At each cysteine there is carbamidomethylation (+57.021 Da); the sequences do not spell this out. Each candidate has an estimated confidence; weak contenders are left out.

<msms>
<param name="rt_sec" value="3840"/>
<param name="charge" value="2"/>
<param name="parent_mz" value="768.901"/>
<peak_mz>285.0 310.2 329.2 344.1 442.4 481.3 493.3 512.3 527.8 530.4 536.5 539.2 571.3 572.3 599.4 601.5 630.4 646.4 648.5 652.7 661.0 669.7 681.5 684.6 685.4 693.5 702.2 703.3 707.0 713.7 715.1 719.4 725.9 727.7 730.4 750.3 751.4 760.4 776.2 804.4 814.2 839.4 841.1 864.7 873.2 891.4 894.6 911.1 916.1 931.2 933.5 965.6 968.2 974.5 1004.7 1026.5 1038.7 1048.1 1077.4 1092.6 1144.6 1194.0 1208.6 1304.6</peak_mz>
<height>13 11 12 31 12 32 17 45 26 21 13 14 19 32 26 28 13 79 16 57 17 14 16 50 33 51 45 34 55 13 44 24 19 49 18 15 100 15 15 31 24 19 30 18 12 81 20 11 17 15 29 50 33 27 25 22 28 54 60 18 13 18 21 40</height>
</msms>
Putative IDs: {"LNTLGFFATPELVD": 0.99}
Modified residues: none
Chemical formula: C72H109N15O22
Monoisotopic mass: 1535.7872 Da
Intensity explained: 21%
Cleavages seen: 6 of 13
Species: Acanthamoeba castellanii
Residues the ladder does not order: L1-T3, F7-T9, P10-L12, V13-D14
Explained peaks: 572.3 -> y(5); 891.4 -> y(8); 1038.7 -> y(9); 1208.6 -> y(11); 329.2 -> b(3); 442.4 -> b(4); 646.4 -> b(6); 965.6 -> b(9); 1304.6 -> b(12); 481.3 -> b(5)-H2O

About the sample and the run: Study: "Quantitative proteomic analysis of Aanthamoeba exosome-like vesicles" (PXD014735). Organism of origin: Acanthamoeba castellanii. Conditions of this sample: strain: ATCC 30010; material: extracellular vesicles from culture supernatant; medium: PYG medium (proteose peptone yeast extract glucose); extract: exosome-like vesicle protein, trypsin digest, desalted. The enzyme used for digestion was trypsin. Acquisition details: instrument LTQ Orbitrap, fragmentation CID. Fragment m/z values are accurate only to about 0.5.